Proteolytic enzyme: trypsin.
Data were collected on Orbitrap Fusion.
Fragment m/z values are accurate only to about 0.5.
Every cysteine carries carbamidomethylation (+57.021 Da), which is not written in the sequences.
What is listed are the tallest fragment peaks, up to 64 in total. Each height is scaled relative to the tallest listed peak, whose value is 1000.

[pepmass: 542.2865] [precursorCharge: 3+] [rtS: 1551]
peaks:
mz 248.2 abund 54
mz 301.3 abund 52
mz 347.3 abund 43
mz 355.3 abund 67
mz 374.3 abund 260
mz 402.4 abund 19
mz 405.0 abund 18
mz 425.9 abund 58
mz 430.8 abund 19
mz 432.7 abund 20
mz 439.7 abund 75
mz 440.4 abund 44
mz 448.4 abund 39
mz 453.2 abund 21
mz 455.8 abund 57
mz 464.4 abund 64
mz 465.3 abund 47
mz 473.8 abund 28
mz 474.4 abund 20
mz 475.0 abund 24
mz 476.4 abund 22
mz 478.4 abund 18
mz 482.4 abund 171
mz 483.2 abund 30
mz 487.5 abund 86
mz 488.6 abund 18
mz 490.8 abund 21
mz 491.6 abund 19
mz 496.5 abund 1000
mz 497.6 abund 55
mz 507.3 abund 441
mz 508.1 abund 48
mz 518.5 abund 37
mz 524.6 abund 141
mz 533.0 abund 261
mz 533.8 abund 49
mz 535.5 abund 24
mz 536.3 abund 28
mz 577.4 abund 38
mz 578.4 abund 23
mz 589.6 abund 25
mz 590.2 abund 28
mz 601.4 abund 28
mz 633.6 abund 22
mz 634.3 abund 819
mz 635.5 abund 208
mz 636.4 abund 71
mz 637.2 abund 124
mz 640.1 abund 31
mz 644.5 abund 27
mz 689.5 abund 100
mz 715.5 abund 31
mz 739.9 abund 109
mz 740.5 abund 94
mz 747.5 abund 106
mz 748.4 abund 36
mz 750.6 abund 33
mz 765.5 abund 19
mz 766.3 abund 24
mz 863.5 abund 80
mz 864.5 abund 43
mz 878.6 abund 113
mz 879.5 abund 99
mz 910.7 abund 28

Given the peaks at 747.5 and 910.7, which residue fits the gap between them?
The gap is 163.2, which matches tyrosine (Y), residue mass 163.1.

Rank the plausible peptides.
LKSDAEAYLGETVTK
Est. probability: 99%

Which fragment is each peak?
b9++ = 496.5; y6 = 634.3; y7++ = 374.3; y6 isotope = 635.5; y9-H2O++ = 482.4; b10++ = 524.6; b8 = 878.6; b14++ = 739.9; y7 = 747.5; b13++ = 689.5; b9-H2O++ or a5 = 487.5; y8++ = 455.8; y2 = 248.2; a3 = 301.3; y3 = 347.3; y4 = 448.4; y5 = 577.4; y7 isotope = 748.4; b7 = 715.5; y8 = 910.7

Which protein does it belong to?
Chaperone protein DnaK (dnaK, A0AAC9QTZ0), residues 101 to 115.

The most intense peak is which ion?
The signal at m/z 496.5 corresponds to b9++, namely the first 9 residues (LKSDAEAYL), charge 2+.

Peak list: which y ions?
y2, y3, y4, y5, y6, y7 and y8.